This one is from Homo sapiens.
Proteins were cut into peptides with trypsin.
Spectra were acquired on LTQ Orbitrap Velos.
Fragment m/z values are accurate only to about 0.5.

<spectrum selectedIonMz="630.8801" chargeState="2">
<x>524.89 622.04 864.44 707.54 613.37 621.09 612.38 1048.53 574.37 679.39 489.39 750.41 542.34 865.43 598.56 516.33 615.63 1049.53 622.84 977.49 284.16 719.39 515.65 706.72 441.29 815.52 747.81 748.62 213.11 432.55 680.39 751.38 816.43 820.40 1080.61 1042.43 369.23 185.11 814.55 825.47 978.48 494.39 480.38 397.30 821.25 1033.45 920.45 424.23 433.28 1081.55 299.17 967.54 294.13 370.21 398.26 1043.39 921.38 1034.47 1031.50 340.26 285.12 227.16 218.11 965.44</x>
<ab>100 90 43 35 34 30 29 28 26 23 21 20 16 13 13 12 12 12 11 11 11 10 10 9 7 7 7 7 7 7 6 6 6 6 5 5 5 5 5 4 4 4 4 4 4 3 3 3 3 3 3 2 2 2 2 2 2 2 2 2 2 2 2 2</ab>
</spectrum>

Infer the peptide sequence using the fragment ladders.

The neutral mass of the precursor (m/z 630.8801, 2+) is 1259.746 Da.

From a start of water plus a proton (19.018), the y ions read from the C-terminal end:
y2 294.13: +275.11 = a gap (could be C(+57.02) + D, or F + K/Q, or K/Q + M(+15.99), in either order)
y3 441.29: +147.16 = F
y4 542.34: +101.05 = T
y5 679.39: +137.05 = H
y6 750.41: +71.02 = A
y7 864.44: +114.03 = N
y8 977.49: +113.05 = L/I
y9 1048.53: +71.04 = A
Delta (MH+ - last y): 212.22 = a gap (could be D + P, or L/I + V, in either order)

With a proton (1.007) as the starting point, the b ladder from the N-terminus reads:
b2 213.11: +212.10 = a gap (could be D + P, or L/I + V, in either order)
b3 284.16: +71.05 = A
b4 397.30: +113.14 = L/I
b(n) 719.39: +322.09 = a gap, not read here
b(n) 820.40: +101.01 = T
b(n) 967.54: +147.14 = F
b(n) 1080.61: +113.07 = L/I
Delta (MH+ - H2O - last b): 162.13 = a gap, not read here

The steps fix [gap 212.10]ALNAHTFL[gap 162.13], where a mass stands for residues that they leave open. Read L as L or I.

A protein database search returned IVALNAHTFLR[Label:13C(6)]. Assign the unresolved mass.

212.10 = IV (calculated 212.152)
162.13 = R[Label:13C(6)] (calculated 162.121)
Calculated mass 1259.745 Da; observed 1259.746 Da.

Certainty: 99%
Fragment assignments: [(185.11, "a2"), (213.11, "b2"), (284.16, "b3"), (294.13, "y2"), (369.23, "a4"), (397.30, "b4"), (441.29, "y3"), (489.39, "y8 2+"), (494.39, "b5-NH3"), (524.89, "y9 2+"), (542.34, "y4"), (574.37, "y10 2+"), (622.04, "precursor-H2O 2+"), (679.39, "y5"), (680.39, "y5 13C"), (719.39, "b7"), (750.41, "y6"), (751.38, "y6 13C"), (820.40, "b8"), (821.25, "b8 13C"), (864.44, "y7"), (865.43, "y7 13C"), (967.54, "b9"), (977.49, "y8"), (978.48, "y8 13C"), (1048.53, "y9"), (1049.53, "y9 13C"), (1080.61, "b10"), (1081.55, "b10 13C")]